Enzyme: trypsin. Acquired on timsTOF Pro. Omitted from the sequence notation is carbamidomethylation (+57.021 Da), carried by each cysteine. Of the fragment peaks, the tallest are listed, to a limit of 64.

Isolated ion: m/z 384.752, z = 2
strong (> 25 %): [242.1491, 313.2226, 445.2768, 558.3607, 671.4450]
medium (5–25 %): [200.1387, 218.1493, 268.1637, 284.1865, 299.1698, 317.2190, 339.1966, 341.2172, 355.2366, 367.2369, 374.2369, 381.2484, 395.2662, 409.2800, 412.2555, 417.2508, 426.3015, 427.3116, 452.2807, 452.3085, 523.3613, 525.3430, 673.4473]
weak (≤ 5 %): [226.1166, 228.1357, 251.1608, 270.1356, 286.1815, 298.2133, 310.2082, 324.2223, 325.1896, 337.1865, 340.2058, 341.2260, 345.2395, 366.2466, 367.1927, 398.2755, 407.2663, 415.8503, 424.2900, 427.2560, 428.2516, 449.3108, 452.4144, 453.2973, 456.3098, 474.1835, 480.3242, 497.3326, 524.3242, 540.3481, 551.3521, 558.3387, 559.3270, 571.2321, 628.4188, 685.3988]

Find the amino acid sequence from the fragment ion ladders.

Precursor (2+) at m/z 384.752: neutral mass 767.489 Da.

y series, reading in from the C-terminus, initial value water plus a proton (19.018):
y2 218.1493: +199.1315 = maybe A + K; order not shown
y3 317.2190: +99.0697 = V
y4 374.2369: +57.0179 = G
y5 445.2768: +71.0399 = A
y6 558.3607: +113.0839 = L/I
y7 671.4450: +113.0843 = L/I
From the end of the y ladder to the whole peptide (MH+): 97.05 = P

From a start of one proton (1.007), the b ions read from the N-terminal end:
b? 324.2223: +323.2150 = a gap, not read here
b? 395.2662: +71.0439 = A
b? 452.2807: +57.0145 = G
b? 551.3521: +99.0714 = V
Between the last b ion and the whole peptide (MH+ - H2O): 199.13 = maybe A + K; order not shown

Reading, N- to C-terminus: PLLAGV{199.1315} (unresolved stretches are given as masses). Each L may be isoleucine.

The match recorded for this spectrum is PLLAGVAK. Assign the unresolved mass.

The gap of 199.1315 is AK, calculated 199.132.
Calculated mass 767.491 Da; observed 767.489 Da.

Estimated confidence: 0.99
What each peak is: 218.1493 [y2]; 317.2190 [y3]; 374.2369 [y4]; 445.2768 [y5]; 558.3607 [y6]; 671.4450 [y7]; 324.2223 [b3]; 395.2662 [b4]; 452.2807 [b5]; 551.3521 [b6]; 200.1387 [y2-H2O]; 428.2516 [y5-NH3]; 424.2900 [a5]; 523.3613 [a6]; 228.1357 [int. AGV]; 242.1491 [int. LAG]; 298.2133 [int. LLA]; 299.1698 [int. AGVA]; 341.2172 [int. LAGV]